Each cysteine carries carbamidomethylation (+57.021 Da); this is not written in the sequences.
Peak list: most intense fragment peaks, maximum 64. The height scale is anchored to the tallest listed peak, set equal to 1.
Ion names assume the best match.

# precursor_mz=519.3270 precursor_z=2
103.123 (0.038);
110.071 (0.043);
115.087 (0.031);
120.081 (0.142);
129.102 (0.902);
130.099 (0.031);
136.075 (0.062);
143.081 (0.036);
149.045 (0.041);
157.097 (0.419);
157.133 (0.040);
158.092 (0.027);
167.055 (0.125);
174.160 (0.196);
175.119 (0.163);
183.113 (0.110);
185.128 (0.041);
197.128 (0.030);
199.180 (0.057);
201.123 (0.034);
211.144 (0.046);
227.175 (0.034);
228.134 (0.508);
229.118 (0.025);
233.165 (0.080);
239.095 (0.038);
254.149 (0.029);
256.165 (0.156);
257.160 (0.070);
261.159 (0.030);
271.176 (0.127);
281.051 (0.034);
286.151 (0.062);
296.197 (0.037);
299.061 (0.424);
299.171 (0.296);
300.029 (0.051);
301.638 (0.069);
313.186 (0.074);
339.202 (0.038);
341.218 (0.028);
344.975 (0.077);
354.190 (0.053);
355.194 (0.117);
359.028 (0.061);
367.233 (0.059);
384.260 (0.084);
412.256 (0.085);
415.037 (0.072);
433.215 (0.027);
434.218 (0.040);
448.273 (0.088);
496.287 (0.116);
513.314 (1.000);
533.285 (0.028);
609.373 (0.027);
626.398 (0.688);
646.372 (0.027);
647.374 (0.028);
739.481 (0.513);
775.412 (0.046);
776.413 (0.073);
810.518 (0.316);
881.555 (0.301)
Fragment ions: 175.119 y1 +R; 513.314 y4 +PIQ; 626.398 y5 +I; 739.481 y6 +I; 810.518 y7 +A; 881.555 y8 +A; 157.097 b2 +GV; 228.134 b3 +A; 299.171 b4 +A; 412.256 b5 +I; 158.092 y1-NH3; 286.151 y2-NH3; 496.287 y4-NH3; 609.373 y5-NH3; 129.102 a2; 271.176 a4; 384.260 a5; 115.087 internal AA-CO; 143.081 internal AA; 157.133 internal AI-CO; 185.128 internal AI; 199.180 internal II-CO; 211.144 internal IP; 227.175 internal II; 256.165 internal AAI; 339.202 internal PIQ
Top candidate: GVAAIIPIQR, probability 0.99
PTMs: none; Formula: C47H84N14O12; Theoretical neutral mass: 1036.6393 Da; Share of listed intensity explained: 70%; Cleavages seen: 6 of 9; Neutral mass: 1036.639 Da

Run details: The sample was taken from Xenopus laevis. Stage NF60 calvaria cleaned with collagenase/trypsin and dried, chondroitinase-treated, then extracted sequentially with 4 M guanidine (E1) and 0.5 M EDTA (E2). SP3 cleanup and trypsin digestion, reversed-phase nanoLC on UltiMate 3000 with Q Exactive HF-X, HCD. The sample: material: calvaria bone (frontoparietal); time: stage NF60 (metamorphic tadpole). The peptides result from digestion with trypsin. The fragmentation method was HCD, and the measurements were made on Q Exactive HF-X.